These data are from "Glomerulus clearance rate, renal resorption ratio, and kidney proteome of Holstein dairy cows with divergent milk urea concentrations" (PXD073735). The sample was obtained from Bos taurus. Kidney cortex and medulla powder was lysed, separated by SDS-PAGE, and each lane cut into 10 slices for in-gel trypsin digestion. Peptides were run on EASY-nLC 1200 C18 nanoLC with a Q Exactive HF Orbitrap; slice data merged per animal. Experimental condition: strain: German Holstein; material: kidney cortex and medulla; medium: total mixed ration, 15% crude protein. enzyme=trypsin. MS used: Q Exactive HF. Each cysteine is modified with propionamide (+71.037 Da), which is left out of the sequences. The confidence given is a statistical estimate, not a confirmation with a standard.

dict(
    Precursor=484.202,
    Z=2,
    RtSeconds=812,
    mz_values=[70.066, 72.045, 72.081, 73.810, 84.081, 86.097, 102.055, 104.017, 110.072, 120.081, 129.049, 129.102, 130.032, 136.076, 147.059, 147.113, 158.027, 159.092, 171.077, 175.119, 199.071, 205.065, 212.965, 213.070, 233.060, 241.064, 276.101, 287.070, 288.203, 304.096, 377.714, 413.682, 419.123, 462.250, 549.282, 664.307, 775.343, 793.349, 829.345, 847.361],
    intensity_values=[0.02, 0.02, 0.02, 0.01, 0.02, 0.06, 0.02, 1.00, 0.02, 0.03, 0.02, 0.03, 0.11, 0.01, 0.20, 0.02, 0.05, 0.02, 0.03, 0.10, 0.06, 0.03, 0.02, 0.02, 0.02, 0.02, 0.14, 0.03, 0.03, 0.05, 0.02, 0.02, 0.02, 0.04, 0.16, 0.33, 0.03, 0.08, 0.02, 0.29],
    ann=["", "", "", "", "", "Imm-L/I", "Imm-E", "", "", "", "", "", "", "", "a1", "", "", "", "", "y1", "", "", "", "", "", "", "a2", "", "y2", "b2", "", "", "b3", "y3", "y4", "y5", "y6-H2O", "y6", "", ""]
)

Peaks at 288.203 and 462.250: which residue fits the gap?
Subtraction gives 174.047, which matches the residue mass of cysteine (C) with propionamide (174.046).

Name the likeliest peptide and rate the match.
CEDSCIR 99%